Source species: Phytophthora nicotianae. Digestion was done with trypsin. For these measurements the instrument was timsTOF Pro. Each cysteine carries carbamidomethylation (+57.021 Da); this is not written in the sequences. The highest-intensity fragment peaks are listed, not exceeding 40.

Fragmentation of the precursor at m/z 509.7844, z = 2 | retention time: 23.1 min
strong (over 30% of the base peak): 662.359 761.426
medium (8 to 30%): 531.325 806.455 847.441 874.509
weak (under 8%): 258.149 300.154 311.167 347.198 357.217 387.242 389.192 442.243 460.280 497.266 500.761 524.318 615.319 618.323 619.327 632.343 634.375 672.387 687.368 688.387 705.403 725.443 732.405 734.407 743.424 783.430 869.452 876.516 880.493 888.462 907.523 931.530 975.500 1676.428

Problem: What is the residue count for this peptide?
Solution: Length: 10 residues.

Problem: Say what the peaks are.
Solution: {"258.149": "b3", "347.198": "y3", "357.217": "b4", "460.280": "y4", "531.325": "y5", "662.359": "y6", "672.387": "b7", "743.424": "b8", "761.426": "y7", "874.509": "y8", "931.530": "y9"}

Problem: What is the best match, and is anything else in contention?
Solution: SGIVMAIAEK [confident]